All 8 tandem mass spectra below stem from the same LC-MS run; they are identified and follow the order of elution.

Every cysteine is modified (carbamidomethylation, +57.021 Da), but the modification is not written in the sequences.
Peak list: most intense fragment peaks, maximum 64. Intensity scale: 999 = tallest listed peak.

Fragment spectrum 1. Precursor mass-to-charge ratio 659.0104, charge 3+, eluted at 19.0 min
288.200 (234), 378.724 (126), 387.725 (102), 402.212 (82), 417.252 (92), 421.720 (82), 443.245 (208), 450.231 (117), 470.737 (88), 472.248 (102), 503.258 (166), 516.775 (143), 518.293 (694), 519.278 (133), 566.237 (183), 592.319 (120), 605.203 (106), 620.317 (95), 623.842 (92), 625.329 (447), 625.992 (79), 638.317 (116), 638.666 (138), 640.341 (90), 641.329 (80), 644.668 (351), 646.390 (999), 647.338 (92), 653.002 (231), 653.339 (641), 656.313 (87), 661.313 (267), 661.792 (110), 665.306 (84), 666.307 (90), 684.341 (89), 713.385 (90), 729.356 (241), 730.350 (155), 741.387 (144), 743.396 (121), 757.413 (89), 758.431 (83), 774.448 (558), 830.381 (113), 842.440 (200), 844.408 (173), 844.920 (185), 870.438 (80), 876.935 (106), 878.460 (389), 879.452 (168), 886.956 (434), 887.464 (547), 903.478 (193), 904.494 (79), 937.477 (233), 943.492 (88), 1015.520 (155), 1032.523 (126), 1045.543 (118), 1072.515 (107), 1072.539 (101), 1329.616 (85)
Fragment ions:
m/z 288.200: y2 +IR
m/z 417.252: y3 +E
m/z 518.293: y4 +T
m/z 646.390: y5 +K
m/z 774.448: y6 +Q
m/z 387.725: y6(2+)
m/z 903.478: y7 +E
m/z 1032.523: y8 +E
m/z 516.775: y8(2+)
m/z 623.842: y10(2+) +LT
m/z 886.956: y15(2+)
m/z 937.477: y16(2+) +T
m/z 503.258: b5
m/z 729.356: b7 +PE
m/z 842.440: b8 +L
m/z 421.720: b8(2+)
m/z 943.492: b9 +T
m/z 472.248: b9(2+)
m/z 1072.515: b10 +E
m/z 1329.616: b12 +EQ
m/z 665.306: b12(2+)
m/z 844.408: b15(2+) +KTE
m/z 757.413: y6-17
m/z 378.724: y6-18(2+)
m/z 443.245: y7-18(2+)
m/z 1015.520: y8-17
m/z 878.460: y15-17(2+)
m/z 656.313: b12-18(2+)
m/z 653.002: precursor-18(3+)
m/z 653.339: precursor-17(3+)
m/z 887.464: y15(2+) isotope
Candidate sequences:
1. TTGSRPELTEEQKTEIR | 99%
Molecular formula: C81H139N25O32; Explained intensity: 64%; Order taken from the database: G3-R5, P6-E7, I16-R17

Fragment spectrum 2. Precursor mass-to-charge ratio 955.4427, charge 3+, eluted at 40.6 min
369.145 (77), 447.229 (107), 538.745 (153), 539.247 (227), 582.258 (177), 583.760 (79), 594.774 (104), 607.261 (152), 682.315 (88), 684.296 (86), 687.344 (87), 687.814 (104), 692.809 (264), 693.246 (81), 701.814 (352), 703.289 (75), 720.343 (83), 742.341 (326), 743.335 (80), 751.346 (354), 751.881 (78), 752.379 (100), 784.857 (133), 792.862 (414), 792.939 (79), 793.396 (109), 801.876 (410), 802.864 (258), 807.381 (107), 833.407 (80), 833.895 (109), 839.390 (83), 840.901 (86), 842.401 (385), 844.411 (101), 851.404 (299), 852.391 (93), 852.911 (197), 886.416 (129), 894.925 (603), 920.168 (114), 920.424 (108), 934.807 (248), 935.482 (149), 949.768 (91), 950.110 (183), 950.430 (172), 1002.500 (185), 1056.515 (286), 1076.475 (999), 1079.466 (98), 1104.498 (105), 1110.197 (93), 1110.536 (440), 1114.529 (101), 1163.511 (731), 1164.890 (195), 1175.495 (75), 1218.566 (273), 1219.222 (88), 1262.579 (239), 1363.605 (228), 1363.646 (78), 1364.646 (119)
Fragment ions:
m/z 447.229: y5
m/z 607.261: y6 +C
m/z 720.343: y7 +L
m/z 807.381: y8 +S
m/z 1076.475: y11 +PDG
m/z 538.745: y11(2+)
m/z 1163.511: y12 +S
m/z 582.258: y12(2+)
m/z 1262.579: y13 +V
m/z 1363.646: y14 +T
m/z 682.315: y14(2+)
m/z 839.390: y17(2+) +NTV
m/z 701.814: b12(2+)
m/z 751.346: b13(2+) +V
m/z 801.876: b14(2+) +T
m/z 851.404: b15(2+) +V
m/z 894.925: b16(2+) +S
m/z 692.809: b12-18(2+)
m/z 742.341: b13-18(2+)
m/z 792.862: b14-18(2+)
m/z 842.401: b15-18(2+)
m/z 886.416: b16-17(2+)
m/z 949.768: precursor-17(3+)
m/z 950.110: precursor-17(3+) isotope
m/z 1364.646: y14 isotope
Candidate sequences:
1. TNHYGHNSYINTVTVSPDGSLCASGGR | 90%
Molecular formula: C119H182N38O43S; Explained intensity: 56%; Source protein: Small ribosomal subunit protein RACK1 (BJG266_LOCUS12713, A0A818IQF5); Order taken from the database: T1-I10, N11-T12, P17-G19, A23-R27

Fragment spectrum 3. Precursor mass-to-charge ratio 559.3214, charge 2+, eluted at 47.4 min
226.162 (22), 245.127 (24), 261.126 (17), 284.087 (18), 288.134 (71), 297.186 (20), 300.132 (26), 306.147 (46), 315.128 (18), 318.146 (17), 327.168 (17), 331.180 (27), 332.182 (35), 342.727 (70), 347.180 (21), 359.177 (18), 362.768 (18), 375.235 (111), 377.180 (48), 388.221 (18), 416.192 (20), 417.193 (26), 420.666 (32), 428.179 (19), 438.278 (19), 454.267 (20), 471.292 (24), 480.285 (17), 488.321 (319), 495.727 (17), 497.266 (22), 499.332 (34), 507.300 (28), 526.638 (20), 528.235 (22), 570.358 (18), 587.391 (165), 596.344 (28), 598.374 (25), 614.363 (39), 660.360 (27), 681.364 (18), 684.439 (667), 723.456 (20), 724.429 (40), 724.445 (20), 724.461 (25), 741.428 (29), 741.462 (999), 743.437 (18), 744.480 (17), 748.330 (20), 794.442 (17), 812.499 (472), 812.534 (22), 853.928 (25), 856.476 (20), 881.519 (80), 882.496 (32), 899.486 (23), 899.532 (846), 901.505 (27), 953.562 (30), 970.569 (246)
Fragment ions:
m/z 375.235: y3 +SIR
m/z 488.321: y4 +L
m/z 587.391: y5 +V
m/z 684.439: y6 +P
m/z 342.727: y6(2+)
m/z 741.462: y7 +G
m/z 812.499: y8 +A
m/z 899.532: y9 +S
m/z 970.569: y10 +A
m/z 306.147: b3 +FAS
m/z 377.180: b4 +A
m/z 471.292: y4-17
m/z 570.358: y5-17
m/z 723.456: y7-18
m/z 724.429: y7-17
m/z 881.519: y9-18
m/z 882.496: y9-17
m/z 288.134: b3-18
m/z 359.177: b4-18
m/z 416.192: b5-18
Candidate sequences:
1. FASAGPVLSIR | 99%
Molecular formula: C51H84N14O14; Explained intensity: 81%; Order taken from the database: S9-R11

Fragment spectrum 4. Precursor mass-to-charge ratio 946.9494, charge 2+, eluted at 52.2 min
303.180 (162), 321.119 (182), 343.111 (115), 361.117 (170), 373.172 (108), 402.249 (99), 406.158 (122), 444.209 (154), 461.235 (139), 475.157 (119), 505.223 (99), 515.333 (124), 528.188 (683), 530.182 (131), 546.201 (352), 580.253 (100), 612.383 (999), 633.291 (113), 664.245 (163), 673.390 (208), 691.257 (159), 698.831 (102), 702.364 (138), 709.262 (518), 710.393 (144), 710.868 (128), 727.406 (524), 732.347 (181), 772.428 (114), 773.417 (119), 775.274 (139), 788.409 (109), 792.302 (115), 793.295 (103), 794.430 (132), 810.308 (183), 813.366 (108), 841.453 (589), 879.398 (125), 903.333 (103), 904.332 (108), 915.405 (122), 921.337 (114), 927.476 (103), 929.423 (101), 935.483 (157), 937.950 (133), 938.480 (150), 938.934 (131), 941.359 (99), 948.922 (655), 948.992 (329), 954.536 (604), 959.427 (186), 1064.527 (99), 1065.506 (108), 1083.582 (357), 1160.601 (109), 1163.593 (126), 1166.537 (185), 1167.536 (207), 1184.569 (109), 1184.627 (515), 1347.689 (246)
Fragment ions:
m/z 303.180: y2 +QR
m/z 402.249: y3 +V
m/z 515.333: y4 +I
m/z 612.383: y5 +P
m/z 727.406: y6 +D
m/z 841.453: y7 +N
m/z 954.536: y8 +L
m/z 1083.582: y9 +E
m/z 1184.627: y10 +T
m/z 1347.689: y11 +Y
m/z 361.117: b3 +EAC
m/z 475.157: b4 +N
m/z 546.201: b5 +A
m/z 709.262: b6 +Y
m/z 810.308: b7 +T
m/z 710.393: y6-17
m/z 343.111: b3-18
m/z 528.188: b5-18
m/z 691.257: b6-18
m/z 792.302: b7-18
m/z 921.337: b8-18
m/z 937.950: precursor-18(2+)
Candidate sequences:
1. EACNAYTELNDPIVQR | 99%
Molecular formula: C79H125N23O29S; Explained intensity: 53%; Order taken from the database: E1-C3, Q15-R16
Probable second peptide in the scan: SVGDDEKVEFDIVQGEK, charge 2, m/z 947.46; its peaks: y4 461.235, y6 673.390, y8 935.483, b9 959.427, y9 1064.527, y10 1163.593

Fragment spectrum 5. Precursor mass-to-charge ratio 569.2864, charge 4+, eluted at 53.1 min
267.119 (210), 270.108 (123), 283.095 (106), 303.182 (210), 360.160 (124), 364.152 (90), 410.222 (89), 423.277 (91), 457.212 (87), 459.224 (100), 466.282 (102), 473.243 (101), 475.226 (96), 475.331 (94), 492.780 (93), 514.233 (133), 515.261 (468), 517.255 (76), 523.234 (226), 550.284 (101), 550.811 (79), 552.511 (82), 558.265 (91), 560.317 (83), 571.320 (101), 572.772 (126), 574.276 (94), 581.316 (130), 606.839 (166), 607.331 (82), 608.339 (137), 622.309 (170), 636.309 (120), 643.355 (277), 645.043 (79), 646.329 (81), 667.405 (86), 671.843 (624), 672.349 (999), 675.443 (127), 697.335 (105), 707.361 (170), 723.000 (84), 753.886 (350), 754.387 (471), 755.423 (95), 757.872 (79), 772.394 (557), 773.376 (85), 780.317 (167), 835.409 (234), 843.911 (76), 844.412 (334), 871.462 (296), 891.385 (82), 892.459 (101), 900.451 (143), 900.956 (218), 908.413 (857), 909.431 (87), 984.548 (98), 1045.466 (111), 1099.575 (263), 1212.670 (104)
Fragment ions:
m/z 466.282: y3 +RYK
m/z 908.413: y7
m/z 1045.466: y8 +H
m/z 523.234: y8(2+)
m/z 572.772: y9(2+) +V
m/z 622.309: y10(2+) +V
m/z 671.843: y11(2+) +V
m/z 707.361: y12(2+) +A
m/z 757.872: y13(2+) +T
m/z 843.911: y15(2+) +GD
m/z 900.451: y16(2+) +L
m/z 475.226: b4
m/z 891.385: y7-17
m/z 514.233: y8-18(2+)
m/z 835.409: y15-17(2+)
m/z 457.212: b4-18
m/z 672.349: y11(2+) isotope
m/z 900.956: y16(2+) isotope
Candidate sequences:
1. LETMLGDTAVVVHPDDDRYK | 99%
Molecular formula: C98H156N26O34S; Explained intensity: 39%; Order taken from the database: L1-M4, G6-D7, P14-D17, R18-K20

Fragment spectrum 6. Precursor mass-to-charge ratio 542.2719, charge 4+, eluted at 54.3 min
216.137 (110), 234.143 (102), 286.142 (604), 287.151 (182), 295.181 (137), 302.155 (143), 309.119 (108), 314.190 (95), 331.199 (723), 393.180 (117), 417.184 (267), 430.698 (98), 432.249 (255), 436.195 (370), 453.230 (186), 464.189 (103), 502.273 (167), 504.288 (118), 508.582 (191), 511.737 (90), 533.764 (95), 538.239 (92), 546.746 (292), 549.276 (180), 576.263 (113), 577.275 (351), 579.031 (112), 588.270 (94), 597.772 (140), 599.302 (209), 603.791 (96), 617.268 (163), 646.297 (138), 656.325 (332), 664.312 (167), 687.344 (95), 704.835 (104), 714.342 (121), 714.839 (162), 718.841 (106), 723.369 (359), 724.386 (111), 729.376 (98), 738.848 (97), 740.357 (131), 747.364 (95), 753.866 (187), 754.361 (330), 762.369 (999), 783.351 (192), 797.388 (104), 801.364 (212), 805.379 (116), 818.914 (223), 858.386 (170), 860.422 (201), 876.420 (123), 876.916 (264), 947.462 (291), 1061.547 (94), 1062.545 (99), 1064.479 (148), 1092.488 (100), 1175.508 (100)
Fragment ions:
m/z 234.143: y2 +SK
m/z 331.199: y3 +P
m/z 432.249: y4 +T
m/z 723.369: y7 +GYA
m/z 860.422: y8 +H
m/z 947.462: y9 +S
m/z 599.302: y11(2+) +HL
m/z 656.325: y13(2+) +GG
m/z 762.369: y15(2+) +PD
m/z 508.582: y15(3+)
m/z 818.914: y16(2+) +L
m/z 876.420: y17(2+) +D
m/z 302.155: b3 +IMG
m/z 216.137: y2-18
m/z 704.835: y14-18(2+)
m/z 753.866: y15-17(2+)
m/z 286.142: internal GLD
m/z 393.180: internal GYAT
m/z 417.184: internal MGLD
m/z 464.189: internal PDGGH
m/z 577.275: internal PDGGHL
m/z 754.361: y15-17(2+) isotope
Candidate sequences:
1. IMGLDLPDGGHLSHGYATPSK | 99%
Molecular formula: C95H148N26O30S; Explained intensity: 52%; Order taken from the database: I1-G3, P7-D8, H11-L12, G15-A17, S20-K21

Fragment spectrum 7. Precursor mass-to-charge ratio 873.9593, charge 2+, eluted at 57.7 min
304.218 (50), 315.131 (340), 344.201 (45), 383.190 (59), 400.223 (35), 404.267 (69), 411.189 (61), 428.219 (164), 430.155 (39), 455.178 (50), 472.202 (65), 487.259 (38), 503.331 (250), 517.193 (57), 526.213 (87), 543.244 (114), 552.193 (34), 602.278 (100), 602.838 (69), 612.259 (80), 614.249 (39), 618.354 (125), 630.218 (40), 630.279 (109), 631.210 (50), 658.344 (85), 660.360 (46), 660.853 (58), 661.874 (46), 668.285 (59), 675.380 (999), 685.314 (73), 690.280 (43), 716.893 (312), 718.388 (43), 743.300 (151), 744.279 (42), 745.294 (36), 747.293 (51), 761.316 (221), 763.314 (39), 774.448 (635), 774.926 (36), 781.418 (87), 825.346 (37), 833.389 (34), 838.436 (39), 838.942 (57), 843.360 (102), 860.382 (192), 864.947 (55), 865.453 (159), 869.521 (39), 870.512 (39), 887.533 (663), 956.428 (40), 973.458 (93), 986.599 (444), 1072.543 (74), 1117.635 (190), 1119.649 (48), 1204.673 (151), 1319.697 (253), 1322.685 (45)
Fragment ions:
m/z 404.267: y3 +TKR
m/z 503.331: y4 +V
m/z 618.354: y5 +D
m/z 675.380: y6 +G
m/z 774.448: y7 +V
m/z 887.533: y8 +L
m/z 986.599: y9 +V
m/z 1117.635: y10 +M
m/z 1204.673: y11 +S
m/z 602.838: y11(2+)
m/z 1319.697: y12 +D
m/z 660.360: y12(2+)
m/z 716.893: y13(2+) +I
m/z 781.418: y14(2+) +E
m/z 838.436: y15(2+) +N
m/z 315.131: b3 +ANE
m/z 428.219: b4 +I
m/z 543.244: b5 +D
m/z 630.279: b6 +S
m/z 761.316: b7 +M
m/z 860.382: b8 +V
m/z 973.458: b9 +L
m/z 1072.543: b10 +V
m/z 658.344: y6-17
m/z 869.521: y8-18
m/z 870.512: y8-17
m/z 411.189: b4-17
m/z 526.213: b5-17
m/z 612.259: b6-18
m/z 743.300: b7-18
m/z 744.279: b7-17
m/z 843.360: b8-17
m/z 956.428: b9-17
m/z 602.278: a6
m/z 864.947: precursor-18(2+)
m/z 865.453: precursor-17(2+)
m/z 344.201: internal MVL
m/z 472.202: internal NEID
m/z 838.942: y15(2+) isotope
Candidate sequences:
1. ANEIDSMVLVGDVTKR | 99%
Molecular formula: C73H127N21O26S; Explained intensity: 86%; Order taken from the database: T14-R16

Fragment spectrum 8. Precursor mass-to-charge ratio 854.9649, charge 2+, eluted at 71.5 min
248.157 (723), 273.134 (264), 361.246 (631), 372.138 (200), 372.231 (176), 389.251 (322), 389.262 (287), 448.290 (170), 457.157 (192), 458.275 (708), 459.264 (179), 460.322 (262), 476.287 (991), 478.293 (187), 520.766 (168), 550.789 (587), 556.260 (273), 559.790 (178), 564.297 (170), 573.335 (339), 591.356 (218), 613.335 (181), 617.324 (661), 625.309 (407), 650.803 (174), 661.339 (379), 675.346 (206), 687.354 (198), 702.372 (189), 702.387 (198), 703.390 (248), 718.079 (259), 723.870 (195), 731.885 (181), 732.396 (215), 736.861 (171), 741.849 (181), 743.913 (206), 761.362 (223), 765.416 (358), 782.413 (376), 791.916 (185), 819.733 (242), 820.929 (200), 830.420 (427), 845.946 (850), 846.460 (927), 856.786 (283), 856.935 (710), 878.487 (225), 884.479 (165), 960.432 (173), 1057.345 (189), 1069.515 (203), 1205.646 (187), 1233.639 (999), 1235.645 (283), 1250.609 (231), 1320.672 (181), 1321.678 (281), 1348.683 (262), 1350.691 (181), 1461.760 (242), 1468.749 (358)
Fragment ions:
m/z 248.157: y2 +TK
m/z 361.246: y3 +L
m/z 460.322: y4 +V
m/z 591.356: y5 +M
m/z 765.416: y7 +SS
m/z 878.487: y8 +I
m/z 1233.639: y11 +PEE
m/z 617.324: y11(2+)
m/z 1320.672: y12 +S
m/z 389.251: b3 +KLF
m/z 476.287: b4 +S
m/z 573.335: b5 +P
m/z 702.387: b6 +E
m/z 559.790: b10(2+)
m/z 625.309: b11(2+) +M
m/z 1348.683: b12 +V
m/z 1461.760: b13 +L
m/z 782.413: y14-17(2+)
m/z 372.231: b3-17
m/z 458.275: b4-18
m/z 459.264: b4-17
m/z 550.789: b10-18(2+)
m/z 448.290: a4
m/z 845.946: precursor-18(2+)
m/z 846.460: precursor-17(2+)
m/z 556.260: internal PEEIS
m/z 1321.678: y12 isotope
Candidate sequences:
1. KLFSPEEISSMVLTK | 99%
Molecular formula: C77H129N17O24S; Explained intensity: 57%; Order taken from the database: K1-F3, T14-K15

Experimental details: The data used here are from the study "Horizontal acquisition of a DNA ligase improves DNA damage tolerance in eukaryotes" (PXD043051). In terms of species, the sample is from Adineta vaga. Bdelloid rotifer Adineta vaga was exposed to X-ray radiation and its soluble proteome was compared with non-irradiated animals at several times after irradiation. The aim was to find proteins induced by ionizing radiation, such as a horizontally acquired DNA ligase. Experimental condition: material: whole animal soluble protein extract. Digestion was done with trypsin. Measurements were performed with timsTOF Pro as the instrument.